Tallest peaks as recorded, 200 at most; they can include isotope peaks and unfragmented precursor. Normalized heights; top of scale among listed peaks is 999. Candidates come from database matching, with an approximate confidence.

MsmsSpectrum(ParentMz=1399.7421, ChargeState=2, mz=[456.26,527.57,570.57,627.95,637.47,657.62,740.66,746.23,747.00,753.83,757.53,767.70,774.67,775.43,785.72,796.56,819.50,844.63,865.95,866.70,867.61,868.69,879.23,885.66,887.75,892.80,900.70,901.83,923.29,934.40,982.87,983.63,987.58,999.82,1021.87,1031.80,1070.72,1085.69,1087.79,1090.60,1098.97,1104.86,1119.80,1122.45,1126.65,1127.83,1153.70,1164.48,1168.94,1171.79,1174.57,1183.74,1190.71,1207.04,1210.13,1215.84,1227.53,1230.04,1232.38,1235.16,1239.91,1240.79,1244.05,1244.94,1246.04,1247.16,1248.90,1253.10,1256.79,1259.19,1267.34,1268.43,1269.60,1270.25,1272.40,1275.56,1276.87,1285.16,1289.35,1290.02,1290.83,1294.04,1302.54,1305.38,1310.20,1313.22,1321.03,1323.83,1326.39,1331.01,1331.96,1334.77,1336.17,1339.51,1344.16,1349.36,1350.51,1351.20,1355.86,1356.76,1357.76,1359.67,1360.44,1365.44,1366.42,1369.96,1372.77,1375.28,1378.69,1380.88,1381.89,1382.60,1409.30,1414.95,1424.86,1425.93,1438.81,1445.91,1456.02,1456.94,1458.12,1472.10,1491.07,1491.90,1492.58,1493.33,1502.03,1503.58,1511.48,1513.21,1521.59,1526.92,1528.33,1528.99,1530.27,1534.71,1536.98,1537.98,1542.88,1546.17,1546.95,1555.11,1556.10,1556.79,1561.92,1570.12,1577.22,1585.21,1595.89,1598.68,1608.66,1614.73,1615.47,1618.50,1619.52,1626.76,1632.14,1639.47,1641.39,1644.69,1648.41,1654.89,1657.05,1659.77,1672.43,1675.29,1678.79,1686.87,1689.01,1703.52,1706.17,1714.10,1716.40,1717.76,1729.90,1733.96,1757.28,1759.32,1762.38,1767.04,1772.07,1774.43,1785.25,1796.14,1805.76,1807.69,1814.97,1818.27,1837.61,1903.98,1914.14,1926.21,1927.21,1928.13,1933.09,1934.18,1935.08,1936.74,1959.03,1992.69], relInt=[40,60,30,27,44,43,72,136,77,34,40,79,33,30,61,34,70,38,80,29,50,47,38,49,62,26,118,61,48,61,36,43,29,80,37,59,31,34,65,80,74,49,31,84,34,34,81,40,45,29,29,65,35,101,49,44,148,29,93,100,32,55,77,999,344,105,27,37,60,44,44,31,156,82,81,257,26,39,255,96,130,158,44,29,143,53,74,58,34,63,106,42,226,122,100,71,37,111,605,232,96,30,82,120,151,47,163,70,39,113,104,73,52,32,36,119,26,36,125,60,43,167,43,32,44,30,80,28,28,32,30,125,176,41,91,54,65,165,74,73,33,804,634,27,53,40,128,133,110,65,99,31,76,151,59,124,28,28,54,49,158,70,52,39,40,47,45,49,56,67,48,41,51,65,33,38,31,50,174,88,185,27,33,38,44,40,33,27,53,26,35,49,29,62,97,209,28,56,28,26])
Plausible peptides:
1. RPEWNSDTVTAVVVPPYLNSLDVVK | 0.30
2. RPEWNSDTVTAVVVPPYINSLDVVK | 0.30
I/L variants: identical fragment masses.
Ions assigned under the best match: 774.67 y7, 867.61 b7-H2O, 885.66 b7, 887.75 y8, 1085.69 b9, 1240.79 b11-NH3, 1244.94 y11, 1246.04 y11+i, 1344.16 y12, 1425.93 y13-NH3, 1456.02 b13, 1456.94 b13+i, 1536.98 b14-H2O, 1537.98 b14-NH3, 1555.11 b14, 1556.10 b14+i, 1714.10 y16

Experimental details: Sample organism: Selaginella moellendorffii. Conditions of this sample: run type: fraction series; material: green tissue; extract: native protein extract, size exclusion chromatography; fraction: SEC fraction 30. Protease for the digest: trypsin. MS instrument: Orbitrap Fusion Lumos. Fragment masses are of low resolution, good to about 0.5 m/z.